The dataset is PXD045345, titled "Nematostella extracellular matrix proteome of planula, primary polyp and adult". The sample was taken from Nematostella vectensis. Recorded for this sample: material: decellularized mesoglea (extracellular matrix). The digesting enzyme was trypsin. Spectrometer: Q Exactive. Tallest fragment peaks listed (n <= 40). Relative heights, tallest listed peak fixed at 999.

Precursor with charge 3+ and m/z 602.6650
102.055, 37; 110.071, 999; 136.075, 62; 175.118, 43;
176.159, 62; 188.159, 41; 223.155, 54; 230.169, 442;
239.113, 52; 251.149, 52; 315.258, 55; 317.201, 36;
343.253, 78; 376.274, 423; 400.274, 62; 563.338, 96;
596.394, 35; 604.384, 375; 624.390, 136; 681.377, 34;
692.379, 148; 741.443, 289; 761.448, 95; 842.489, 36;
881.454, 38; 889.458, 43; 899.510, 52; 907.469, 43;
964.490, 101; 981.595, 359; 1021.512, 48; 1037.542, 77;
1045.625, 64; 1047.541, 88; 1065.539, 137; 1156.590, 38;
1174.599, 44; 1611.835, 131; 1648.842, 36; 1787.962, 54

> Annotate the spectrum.
102.055 is Imm-E; 110.071 is Imm-H; 136.075 is Imm-Y; 223.155 is int(HL-CO); 230.169 is tag ion; 239.113 is int(TH); 251.149 is int(HL); 315.258 is a(1); 343.253 is b(1); 376.274 is y(1); 400.274 is b(2); 563.338 is b(3); 604.384 is y(3); 692.379 is b(4); 741.443 is y(4); 842.489 is y(5); 889.458 is b(6)-H2O; 899.510 is y(6); 907.469 is b(6); 964.490 is b(7); 1037.542 is a(8); 1065.539 is b(8)

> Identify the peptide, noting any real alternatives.
(+229.16)-LGYENTGTHLDK(+229.16) (prob. 99%)

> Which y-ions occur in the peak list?
y1, y3, y4, y5 and y6.

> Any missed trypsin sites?
It has none.